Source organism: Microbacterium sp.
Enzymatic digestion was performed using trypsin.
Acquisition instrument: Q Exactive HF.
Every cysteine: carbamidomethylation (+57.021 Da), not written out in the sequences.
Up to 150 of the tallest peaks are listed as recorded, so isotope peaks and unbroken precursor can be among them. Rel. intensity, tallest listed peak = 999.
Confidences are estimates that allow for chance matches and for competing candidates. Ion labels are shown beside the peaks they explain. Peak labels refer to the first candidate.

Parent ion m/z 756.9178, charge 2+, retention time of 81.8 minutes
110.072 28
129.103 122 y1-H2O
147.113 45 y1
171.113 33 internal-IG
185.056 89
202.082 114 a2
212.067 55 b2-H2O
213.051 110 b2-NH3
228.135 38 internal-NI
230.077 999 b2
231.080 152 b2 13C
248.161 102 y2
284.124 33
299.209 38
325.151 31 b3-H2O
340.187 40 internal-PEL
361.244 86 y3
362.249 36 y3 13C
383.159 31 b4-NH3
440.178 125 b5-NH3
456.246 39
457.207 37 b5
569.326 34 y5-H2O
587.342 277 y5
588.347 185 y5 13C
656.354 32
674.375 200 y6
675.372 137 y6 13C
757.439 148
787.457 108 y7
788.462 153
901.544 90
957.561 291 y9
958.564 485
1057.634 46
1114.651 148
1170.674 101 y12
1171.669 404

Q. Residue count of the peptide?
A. A total of 15 residues.

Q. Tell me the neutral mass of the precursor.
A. 1511.821 Da; that is (m/z − 1.00728) times 2.

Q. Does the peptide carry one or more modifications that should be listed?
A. None.

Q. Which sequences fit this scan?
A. DNIGGVGLLSPELTK
Assignment confidence: confident

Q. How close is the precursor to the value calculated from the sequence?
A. Compared with the calculated m/z (756.9170), the error amounts to +1.0 ppm.

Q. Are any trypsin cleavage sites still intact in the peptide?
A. No missed cleavages.

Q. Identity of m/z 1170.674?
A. At m/z 1170.674: y12, corresponding to the last 12 residues (GGVGLLSPELTK), charge 1+.

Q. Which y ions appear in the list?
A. y1, y2, y3, y5, y6, y7, y9 and y12.